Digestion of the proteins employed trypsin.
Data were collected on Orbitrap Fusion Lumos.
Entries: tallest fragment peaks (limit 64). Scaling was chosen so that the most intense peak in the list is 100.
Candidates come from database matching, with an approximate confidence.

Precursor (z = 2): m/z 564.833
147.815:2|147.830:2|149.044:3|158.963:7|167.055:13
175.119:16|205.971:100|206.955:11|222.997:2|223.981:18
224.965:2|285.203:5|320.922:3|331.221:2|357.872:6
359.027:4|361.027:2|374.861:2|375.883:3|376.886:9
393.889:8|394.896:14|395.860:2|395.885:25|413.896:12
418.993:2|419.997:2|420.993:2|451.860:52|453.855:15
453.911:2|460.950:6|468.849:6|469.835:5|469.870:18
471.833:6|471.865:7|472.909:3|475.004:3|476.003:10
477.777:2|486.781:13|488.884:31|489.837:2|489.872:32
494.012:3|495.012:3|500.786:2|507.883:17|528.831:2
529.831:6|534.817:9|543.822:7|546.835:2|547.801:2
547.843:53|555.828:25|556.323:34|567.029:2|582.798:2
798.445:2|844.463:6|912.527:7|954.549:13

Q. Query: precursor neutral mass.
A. 1127.651 Da, which is the difference m/z − 1.00728 multiplied by 2.

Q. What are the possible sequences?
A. KRPSSLERR
Confidence in the match: 90%
Other candidates: none found

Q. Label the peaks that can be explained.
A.
| m/z | ion |
|---|---|
| 175.119 | y1 |
| 285.203 | b2 |
| 331.221 | y2 |
| 477.777 | b8++ |
| 500.786 | y8++ |
| 555.828 | precursor-H2O++ |
| 556.323 | b5 |
| 798.445 | b7 |
| 844.463 | y7 |
| 954.549 | b8 |

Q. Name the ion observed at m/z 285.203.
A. The signal at m/z 285.203 corresponds to b2, namely the first 2 residues (KR), charge 1+.

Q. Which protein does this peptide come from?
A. Filaggrin (FLG, P20930), residues 123 to 131.

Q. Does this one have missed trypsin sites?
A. The chain stayed uncut after K1 and R8, which makes 2.

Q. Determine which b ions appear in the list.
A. b2, b5, b7 and b8.